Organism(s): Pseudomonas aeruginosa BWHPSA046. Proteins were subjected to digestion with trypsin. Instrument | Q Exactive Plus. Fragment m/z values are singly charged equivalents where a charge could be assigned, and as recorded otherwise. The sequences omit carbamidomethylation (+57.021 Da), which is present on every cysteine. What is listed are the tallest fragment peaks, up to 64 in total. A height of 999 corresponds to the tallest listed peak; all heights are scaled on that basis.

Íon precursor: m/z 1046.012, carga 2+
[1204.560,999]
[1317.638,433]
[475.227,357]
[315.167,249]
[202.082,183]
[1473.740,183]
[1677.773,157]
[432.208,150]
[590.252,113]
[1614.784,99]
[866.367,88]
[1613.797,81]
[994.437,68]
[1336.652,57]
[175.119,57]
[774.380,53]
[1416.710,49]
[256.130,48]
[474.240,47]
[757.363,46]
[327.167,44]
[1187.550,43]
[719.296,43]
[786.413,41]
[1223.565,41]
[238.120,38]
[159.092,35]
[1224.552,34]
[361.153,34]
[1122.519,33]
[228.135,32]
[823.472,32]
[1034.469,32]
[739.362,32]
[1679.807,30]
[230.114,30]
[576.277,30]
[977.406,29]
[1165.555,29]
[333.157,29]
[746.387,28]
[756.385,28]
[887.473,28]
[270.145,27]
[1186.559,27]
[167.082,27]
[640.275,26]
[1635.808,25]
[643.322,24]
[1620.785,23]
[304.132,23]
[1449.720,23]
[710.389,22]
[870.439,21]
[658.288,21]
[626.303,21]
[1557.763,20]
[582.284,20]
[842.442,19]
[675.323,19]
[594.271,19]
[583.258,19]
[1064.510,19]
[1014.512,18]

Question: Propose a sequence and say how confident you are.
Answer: SNLVGM(+15.99)GVLPLQFEDGQDR
Reliability: 99%

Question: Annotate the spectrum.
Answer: y1 at 175.119 | b2 at 202.082 | internal NL at 228.135 | internal VGM(+15.99) at 304.132 | b3 at 315.167 | internal VGM(+15.99)G at 361.153 | y4 at 475.227 | y5 at 590.252 | y10-NH3 2+ at 594.271 | b7-NH3 at 658.288 | b7 at 675.323 | y6 at 719.296 | a8 at 746.387 | b8-NH3 at 757.363 | b8 at 774.380 | b9-CH4SO at 823.472 | y7 at 866.367 | b9-NH3 at 870.439 | b9 at 887.473 | y8-NH3 at 977.406 | y8 at 994.437 | y10-H2O at 1186.559 | y10-NH3 at 1187.550 | y10 at 1204.560 | y11 at 1317.638 | y12 at 1416.710 | y13 at 1473.740 | y15-CH4SO at 1613.797 | y14 at 1620.785 | y15 at 1677.773

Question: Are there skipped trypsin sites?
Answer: It has none.

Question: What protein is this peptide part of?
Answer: Aconitate hydratase (acnA, A0ABD7K895), residues 823 to 841.

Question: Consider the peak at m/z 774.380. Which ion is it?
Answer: The signal at m/z 774.380 corresponds to b8, namely the first 8 residues (SNLVGMGV), charge 1+.